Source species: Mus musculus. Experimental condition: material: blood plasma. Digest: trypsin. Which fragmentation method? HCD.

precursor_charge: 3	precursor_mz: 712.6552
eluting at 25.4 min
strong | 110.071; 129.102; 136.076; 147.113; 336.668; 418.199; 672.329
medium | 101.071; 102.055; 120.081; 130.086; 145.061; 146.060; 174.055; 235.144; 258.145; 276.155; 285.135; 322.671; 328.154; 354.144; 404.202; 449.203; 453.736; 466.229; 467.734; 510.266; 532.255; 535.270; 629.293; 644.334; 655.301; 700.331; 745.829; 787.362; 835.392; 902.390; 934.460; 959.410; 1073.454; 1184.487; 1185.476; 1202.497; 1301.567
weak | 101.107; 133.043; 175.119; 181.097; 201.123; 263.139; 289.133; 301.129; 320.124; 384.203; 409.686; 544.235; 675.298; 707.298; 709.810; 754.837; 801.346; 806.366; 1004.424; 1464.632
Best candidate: KC(cam)VFHYVENGDSAYW(kyn)EK
Certainty: 90%
Modified residues: carbamidomethylation on C2 and oxidation to kynurenine on W15
Monoisotopic mass: 2134.9418 Da
Error: +0.9 ppm
Intensity explained: 87%
Bonds covered: 15 of 16
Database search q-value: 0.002
Order not fixed by the main ion series: V3-F4
Fragment annotation: 147.113 y1 | 276.155 y2 | 466.229 y3 | 629.293 y4 | 700.331 y5 | 787.362 y6 | 902.390 y7 | 959.410 y8 | 1073.454 y9 | 1202.497 y10 | 1301.567 y11 | 1464.632 y12 | 801.346 y13²⁺ | 1004.424 y16²⁺ | 289.133 b2 | 535.270 b4 | 672.329 b5 | 336.668 b5²⁺ | 835.392 b6 | 418.199 b6²⁺ | 934.460 b7 | 467.734 b7²⁺ | 532.255 b8²⁺ | 675.298 b11²⁺ | 129.102 y1-H2O | 130.086 y1-NH3 | 258.145 y2-H2O | 449.203 y3-NH3 | 1184.487 y10-H2O | 1185.476 y10-NH3 | 655.301 b5-NH3 | 328.154 b5-NH3²⁺ | 409.686 b6-NH3²⁺ | 709.810 b12-H2O²⁺ | 745.829 b13-NH3²⁺ | 101.107 a1 | 644.334 a5 | 235.144 YV-CO internal | 263.139 YV internal | 285.135 FH internal | 301.129 HY internal | 320.124 W(kyn)E internal | 354.144 YW(kyn) internal | 384.203 VFH internal | 544.235 C(cam)VFH internal | 102.055 imm. E | 110.071 imm. H | 120.081 imm. F | 133.043 imm. C(cam) | 136.076 imm. Y